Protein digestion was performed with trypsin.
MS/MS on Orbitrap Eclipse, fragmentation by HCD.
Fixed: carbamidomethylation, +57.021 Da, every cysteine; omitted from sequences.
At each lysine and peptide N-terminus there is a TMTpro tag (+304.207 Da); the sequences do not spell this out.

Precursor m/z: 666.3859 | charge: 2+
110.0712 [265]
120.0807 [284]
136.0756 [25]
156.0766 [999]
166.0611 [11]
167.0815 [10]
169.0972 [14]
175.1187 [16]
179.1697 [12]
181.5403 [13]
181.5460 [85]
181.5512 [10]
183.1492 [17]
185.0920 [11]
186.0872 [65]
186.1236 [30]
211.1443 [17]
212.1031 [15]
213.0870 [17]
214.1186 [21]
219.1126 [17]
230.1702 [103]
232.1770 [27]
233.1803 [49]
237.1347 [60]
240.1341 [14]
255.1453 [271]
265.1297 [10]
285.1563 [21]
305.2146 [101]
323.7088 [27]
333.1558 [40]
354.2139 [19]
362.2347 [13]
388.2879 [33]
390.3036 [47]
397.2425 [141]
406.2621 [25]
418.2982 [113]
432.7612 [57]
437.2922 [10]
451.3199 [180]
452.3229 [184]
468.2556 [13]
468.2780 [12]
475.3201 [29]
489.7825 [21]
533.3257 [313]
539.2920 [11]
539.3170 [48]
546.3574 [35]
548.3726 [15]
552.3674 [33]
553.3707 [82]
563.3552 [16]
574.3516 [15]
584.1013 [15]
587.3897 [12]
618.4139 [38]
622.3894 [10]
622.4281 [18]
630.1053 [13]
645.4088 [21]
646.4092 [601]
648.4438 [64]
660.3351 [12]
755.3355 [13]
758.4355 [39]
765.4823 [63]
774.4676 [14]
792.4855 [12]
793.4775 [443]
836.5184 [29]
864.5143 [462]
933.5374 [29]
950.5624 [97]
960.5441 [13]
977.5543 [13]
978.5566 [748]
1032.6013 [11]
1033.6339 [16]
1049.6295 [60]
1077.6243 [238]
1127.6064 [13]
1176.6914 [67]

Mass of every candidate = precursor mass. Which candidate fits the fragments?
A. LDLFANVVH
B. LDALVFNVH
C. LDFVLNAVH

A
Counting the matched b and y ions gives 13 for A, 6 for B and 6 for C.

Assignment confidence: very strong, 99%
Ions assigned:
* 110.0712 = imm. H
* 120.0807 = imm. F
* 156.0766 = y(1)
* 186.0872 = internal AN
* 186.1236 = internal NV-CO
* 214.1186 = internal NV
* 219.1126 = internal FA
* 237.1347 = y(2)-H2O
* 255.1453 = y(2)
* 285.1563 = internal ANV
* 305.2146 = cleaved tag
* 333.1558 = internal FAN
* 354.2139 = y(3)
* 390.3036 = a(1)
* 418.2982 = b(1)
* 468.2556 = y(4)
* 533.3257 = b(2)
* 539.2920 = y(5)
* 618.4139 = a(3)
* 646.4092 = b(3)
* 765.4823 = a(4)
* 793.4775 = b(4)
* 836.5184 = a(5)
* 864.5143 = b(5)
* 950.5624 = a(6)
* 960.5441 = b(6)-H2O
* 978.5566 = b(6)
* 1049.6295 = a(7)
* 1077.6243 = b(7)
* 1176.6914 = b(8)